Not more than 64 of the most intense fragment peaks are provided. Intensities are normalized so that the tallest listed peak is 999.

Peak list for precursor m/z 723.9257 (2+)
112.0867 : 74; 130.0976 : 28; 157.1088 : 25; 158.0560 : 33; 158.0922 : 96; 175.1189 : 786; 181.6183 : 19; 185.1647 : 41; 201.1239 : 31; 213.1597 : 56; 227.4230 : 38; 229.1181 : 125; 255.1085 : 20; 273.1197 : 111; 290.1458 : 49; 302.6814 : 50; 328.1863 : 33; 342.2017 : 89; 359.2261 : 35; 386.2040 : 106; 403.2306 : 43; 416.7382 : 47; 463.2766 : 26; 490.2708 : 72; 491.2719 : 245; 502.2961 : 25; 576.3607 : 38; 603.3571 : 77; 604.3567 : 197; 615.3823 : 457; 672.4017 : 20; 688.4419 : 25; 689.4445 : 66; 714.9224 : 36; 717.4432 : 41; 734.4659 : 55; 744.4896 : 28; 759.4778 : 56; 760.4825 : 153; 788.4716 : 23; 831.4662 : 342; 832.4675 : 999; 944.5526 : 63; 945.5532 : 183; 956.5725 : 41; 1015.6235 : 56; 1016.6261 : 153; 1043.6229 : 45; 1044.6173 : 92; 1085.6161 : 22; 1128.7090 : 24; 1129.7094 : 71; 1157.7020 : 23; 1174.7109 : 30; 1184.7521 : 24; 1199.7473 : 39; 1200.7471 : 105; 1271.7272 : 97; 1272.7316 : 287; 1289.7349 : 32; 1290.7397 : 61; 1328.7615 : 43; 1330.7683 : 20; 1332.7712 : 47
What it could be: {"(itraq8)-E(cam)IIDLVLDR": "low", "(itraq8)-E(cam)LIDLVLDR": "low"}
These differ only by I and L, which have the same mass.
Observed mass: 1445.837 Da
Peak annotations for the first candidate: y1 +R = 175.12; y2 +D = 290.15; y3 +L = 403.23; y4 +V = 502.30; y5 +L = 615.38; y8 +IID = 956.57; b1 +(itraq8)-E(cam) = 491.27; b2 +I = 604.36; b3 +I = 717.44; b4 +D = 832.47; b5 +L = 945.55; b6 +V = 1044.62; b7 +L = 1157.70; b8 +D = 1272.73; y1-H2O = 157.11; y1-NH3 = 158.09; y2-NH3 = 273.12; y3-NH3 = 386.20; a1 = 463.28; a2 = 576.36; a3 = 689.44; a6 = 1016.63; a7 = 1129.71; p-H2O^2 = 714.92; LV-CO internal = 185.16; ID-CO internal = 201.12; LV internal = 213.16; ID internal = 229.12; DLV internal = 328.19; IID internal = 342.20; imm. R-NH3 = 112.09

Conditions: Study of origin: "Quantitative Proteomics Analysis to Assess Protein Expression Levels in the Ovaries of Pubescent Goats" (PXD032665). Species of origin: Capra hircus. Recorded for this sample: strain: Anhui white goat; material: ovary; itraq mix: prepubertal and pubertal ovaries. Digestion protease: trypsin. Recorded on Q Exactive HF.